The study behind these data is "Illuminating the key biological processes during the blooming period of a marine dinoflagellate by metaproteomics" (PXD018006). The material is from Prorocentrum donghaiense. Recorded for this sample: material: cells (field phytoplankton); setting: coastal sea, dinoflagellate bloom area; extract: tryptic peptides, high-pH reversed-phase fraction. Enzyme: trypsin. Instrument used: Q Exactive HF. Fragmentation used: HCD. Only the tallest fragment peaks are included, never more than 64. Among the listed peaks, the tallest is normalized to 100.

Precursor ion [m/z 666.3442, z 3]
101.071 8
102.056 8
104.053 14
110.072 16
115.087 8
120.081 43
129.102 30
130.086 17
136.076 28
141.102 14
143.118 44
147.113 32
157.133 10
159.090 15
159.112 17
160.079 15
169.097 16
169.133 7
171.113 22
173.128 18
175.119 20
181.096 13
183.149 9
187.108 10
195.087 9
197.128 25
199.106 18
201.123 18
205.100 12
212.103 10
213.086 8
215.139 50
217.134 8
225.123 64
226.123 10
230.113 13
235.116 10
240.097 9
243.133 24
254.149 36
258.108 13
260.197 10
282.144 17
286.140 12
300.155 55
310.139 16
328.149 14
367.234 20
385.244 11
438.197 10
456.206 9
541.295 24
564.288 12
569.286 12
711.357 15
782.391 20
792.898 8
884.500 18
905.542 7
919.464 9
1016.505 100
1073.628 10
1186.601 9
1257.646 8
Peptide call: EIGIPTEAGLPHAFGNAFR
Reliability: 0.99
Next best: n/a
Elemental formula: C91H137N25O26 | Monoisotopic mass: 1996.0167 Da | Precursor mass error: -2.9 ppm | Intensity explained: 44% | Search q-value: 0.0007
Assignments:
  102.06 a_1
  110.07 Imm-H
  120.08 Imm-F
  175.12 y_1
  215.14 a_2
  225.12 b_2-18
  240.10 internal-EAG-18
  243.13 b_2
  258.11 internal-EAG
  282.14 b_3-18
  300.16 b_3
  310.14 internal-PTE-18
  328.15 internal-PTE
  456.21 internal-PTEAG
  564.29 y_5
  711.36 y_6
  782.39 y_7
  792.90 y_15^2
  1016.51 y_9
  1186.60 y_11
  1257.65 y_12